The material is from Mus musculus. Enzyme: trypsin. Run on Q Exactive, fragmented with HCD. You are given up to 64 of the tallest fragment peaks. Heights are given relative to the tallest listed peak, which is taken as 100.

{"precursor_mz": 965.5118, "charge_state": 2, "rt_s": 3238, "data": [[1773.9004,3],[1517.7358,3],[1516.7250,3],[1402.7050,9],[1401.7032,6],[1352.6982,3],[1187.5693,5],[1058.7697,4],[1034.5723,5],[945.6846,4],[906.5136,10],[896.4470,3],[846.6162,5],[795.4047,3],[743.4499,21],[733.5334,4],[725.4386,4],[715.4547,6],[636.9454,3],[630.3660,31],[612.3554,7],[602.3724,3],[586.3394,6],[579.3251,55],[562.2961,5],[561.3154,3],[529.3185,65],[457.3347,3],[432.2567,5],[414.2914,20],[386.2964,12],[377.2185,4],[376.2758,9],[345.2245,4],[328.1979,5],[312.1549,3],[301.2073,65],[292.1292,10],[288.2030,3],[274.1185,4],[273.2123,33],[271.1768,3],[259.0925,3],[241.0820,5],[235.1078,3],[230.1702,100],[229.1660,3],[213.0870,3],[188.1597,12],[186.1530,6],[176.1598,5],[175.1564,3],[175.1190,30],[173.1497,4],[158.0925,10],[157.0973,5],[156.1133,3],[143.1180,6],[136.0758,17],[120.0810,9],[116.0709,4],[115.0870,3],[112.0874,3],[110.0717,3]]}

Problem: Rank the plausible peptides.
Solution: [TMT6plex]-AIDTIYQTTDFSGIR
Posterior probability: 0.99

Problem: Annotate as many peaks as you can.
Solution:
175.12: y1
288.20: y2
345.22: y3
432.26: y4
579.33: y5
795.40: y7
896.45: y8
1187.57: y10
1401.70: y12
1516.73: y13
301.21: b1
414.29: b2
529.32: b3
630.37: b4
743.45: b5
906.51: b6
1034.57: b7
158.09: y1-17
271.18: y2-17
328.20: y3-17
561.32: y5-18
562.30: y5-17
612.36: b4-18
725.44: b5-18
273.21: a1
386.30: a2
602.37: a4
715.45: a5
235.11: int. FS
292.13: int. YQ
112.09: R-17 immonium
120.08: F immonium
136.08: Y immonium
230.17: whole tag
1402.71: y12 isotope
1517.74: y13 isotope

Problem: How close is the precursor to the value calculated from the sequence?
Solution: The mass error is +2.3 ppm, as the calculated m/z is 965.5096.